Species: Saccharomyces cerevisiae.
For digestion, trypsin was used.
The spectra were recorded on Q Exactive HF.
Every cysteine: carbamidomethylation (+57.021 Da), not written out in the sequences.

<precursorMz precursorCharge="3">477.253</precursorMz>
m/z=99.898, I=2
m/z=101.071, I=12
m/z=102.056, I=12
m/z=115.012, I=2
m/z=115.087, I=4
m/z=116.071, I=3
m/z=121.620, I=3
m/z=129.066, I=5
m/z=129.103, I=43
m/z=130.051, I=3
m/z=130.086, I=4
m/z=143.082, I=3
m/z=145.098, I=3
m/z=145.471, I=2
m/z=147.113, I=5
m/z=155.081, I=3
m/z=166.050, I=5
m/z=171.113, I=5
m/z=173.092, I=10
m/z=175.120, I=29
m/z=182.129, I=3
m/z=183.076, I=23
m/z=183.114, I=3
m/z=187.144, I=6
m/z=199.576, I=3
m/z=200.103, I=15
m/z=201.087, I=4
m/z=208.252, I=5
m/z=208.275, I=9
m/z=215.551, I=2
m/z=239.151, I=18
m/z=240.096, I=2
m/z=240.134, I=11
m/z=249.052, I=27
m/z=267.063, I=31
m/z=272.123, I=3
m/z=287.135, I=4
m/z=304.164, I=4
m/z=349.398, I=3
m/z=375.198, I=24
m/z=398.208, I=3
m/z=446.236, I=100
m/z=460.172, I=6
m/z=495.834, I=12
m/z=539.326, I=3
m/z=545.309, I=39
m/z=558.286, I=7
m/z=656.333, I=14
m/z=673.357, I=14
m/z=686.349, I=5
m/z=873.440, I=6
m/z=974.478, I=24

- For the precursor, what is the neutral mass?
  It is 1428.737 Da, since (m/z − 1.00728) × 3 gives that value.

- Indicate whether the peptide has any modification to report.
  No modification to report.

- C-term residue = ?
  It is arginine (R).

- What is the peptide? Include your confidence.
  AQQKTAEQVAAER - very strong

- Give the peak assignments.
  101.071	imm(Q)
102.056	imm(E)
115.087	internal-AA-CO
143.082	internal-AA
145.098	internal-TA-CO
155.081	internal-TA-H2O
171.113	internal-VA
173.092	internal-TA
175.120	y1+
183.076	b2-NH3+
200.103	b2+
201.087	internal-AE
272.123	internal-AAE
287.135	y2-NH3+
304.164	y2+
375.198	y3+
446.236	y4+
545.309	y5+
656.333	y6-NH3+
673.357	y6+
873.440	y8+
974.478	y9+

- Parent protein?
  Large ribosomal subunit protein uL30A (RPL7A, P05737), residues 18 to 30.

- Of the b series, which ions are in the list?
  b2.